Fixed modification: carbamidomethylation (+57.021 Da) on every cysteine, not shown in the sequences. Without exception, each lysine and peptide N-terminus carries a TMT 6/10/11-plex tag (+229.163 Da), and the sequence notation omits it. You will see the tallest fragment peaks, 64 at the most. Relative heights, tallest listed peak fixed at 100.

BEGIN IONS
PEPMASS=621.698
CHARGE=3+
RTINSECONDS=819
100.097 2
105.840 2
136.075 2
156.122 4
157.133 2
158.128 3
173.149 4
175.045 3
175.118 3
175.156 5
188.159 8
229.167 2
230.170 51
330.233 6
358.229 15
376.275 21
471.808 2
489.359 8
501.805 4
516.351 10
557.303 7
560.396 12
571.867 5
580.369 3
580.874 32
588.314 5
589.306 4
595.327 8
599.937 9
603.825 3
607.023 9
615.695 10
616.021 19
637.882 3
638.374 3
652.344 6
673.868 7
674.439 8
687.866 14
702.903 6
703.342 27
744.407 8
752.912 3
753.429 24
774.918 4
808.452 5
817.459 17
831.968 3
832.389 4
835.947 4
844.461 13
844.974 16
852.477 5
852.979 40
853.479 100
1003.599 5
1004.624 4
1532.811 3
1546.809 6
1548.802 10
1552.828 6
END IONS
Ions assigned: y1 = 376.275, y2 = 489.359, y3 = 560.396, y4 = 674.439, y5++ = 516.351, y6++ = 580.874, y8++ = 702.903, y9++ = 753.429, b1 = 358.229, b3 = 588.314, b4 = 703.342, b5 = 832.389, b6++ = 595.327, b7++ = 652.344, b8++ = 687.866, b9++ = 744.407, y6-H2O++ = 571.867, a1 = 330.233, precursor-H2O+++ = 615.695, precursor-NH3+++ = 616.021, tag ion = 230.170
Sequence: QTEDEKNALK
Estimated confidence: confident
PTMs: only the fixed ones | Chemical formula: C72[13C]12H142N17[15N]3O26 | Theoretical neutral mass: 1862.0718 Da | Explained intensity: 47% | Bond coverage: 9 of 9 | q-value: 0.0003 | Protein: Myosin-9 (MYH9, P14105) | Position in protein: 1333-1342 | Protein's organism: Gallus gallus | Residues whose order the peaks leave open: none

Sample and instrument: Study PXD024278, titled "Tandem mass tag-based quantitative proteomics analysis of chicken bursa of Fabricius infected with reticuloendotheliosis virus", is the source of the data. The sample was taken from Gallus gallus. Conditions of this sample: strain: specific-pathogen-free chicken; material: bursa of Fabricius; fraction: 5. The protease here was trypsin. For these measurements the instrument was Q Exactive Plus and fragmentation was done by HCD.